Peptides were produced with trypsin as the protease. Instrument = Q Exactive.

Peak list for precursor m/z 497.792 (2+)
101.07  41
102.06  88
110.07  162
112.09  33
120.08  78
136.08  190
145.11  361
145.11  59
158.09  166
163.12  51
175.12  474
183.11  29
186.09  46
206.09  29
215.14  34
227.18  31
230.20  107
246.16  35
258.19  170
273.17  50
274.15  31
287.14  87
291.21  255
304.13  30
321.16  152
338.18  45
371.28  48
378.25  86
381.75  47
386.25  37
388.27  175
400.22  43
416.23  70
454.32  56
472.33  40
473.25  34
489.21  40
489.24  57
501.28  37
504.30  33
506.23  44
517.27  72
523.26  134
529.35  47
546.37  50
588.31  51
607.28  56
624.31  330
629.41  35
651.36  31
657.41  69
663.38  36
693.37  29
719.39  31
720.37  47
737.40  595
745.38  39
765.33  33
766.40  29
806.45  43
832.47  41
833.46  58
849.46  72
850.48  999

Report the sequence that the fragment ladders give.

The 2+ precursor ion, m/z 497.792, has neutral mass 993.569 Da.

y series (read from the C-terminus; start 19.018, water plus a proton):
y1 175.12: +156.10 = R
y2 338.18: +163.06 = Y
y4 523.26: +185.08 = maybe A + N, or G + Q; order not shown
y5 624.31: +101.05 = T
y6 737.40: +113.09 = L/I
Taking the last y ion from MH+ leaves 257.18 = L/I with the terminal +144.10

b series, read from the N-terminus, starting from a proton (1.007):
b1 258.19: +257.18 = L/I with the terminal +144.10
b2 371.28: +113.09 = L/I
b3 472.33: +101.05 = T
b4 529.35: +57.02 = G
b5 657.41: +128.06 = Q
What remains between the final b ion and the whole peptide (MH+, less water)? 319.16 = maybe R + Y; order not shown

matched_peptide = [+144.1021]-LLTGQYR; calculated_mass = 993.573 Da. The ladders do not distinguish L from I.

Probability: 99%
Identified fragments:
  101.07 Imm-Q
  112.09 Imm-R-17
  136.08 Imm-Y
  145.11 intact tag
  158.09 y1-17
  175.12 y1
  186.09 int. GQ
  215.14 int. LT
  230.20 a1
  258.19 b1
  287.14 int. TGQ
  321.16 y2-17
  338.18 y2
  371.28 b2
  400.22 int. LTGQ
  454.32 b3-18
  472.33 b3
  506.23 y4-17
  523.26 y4
  529.35 b4
  607.28 y5-17
  624.31 y5
  629.41 a5
  657.41 b5
  719.39 y6-18
  720.37 y6-17
  737.40 y6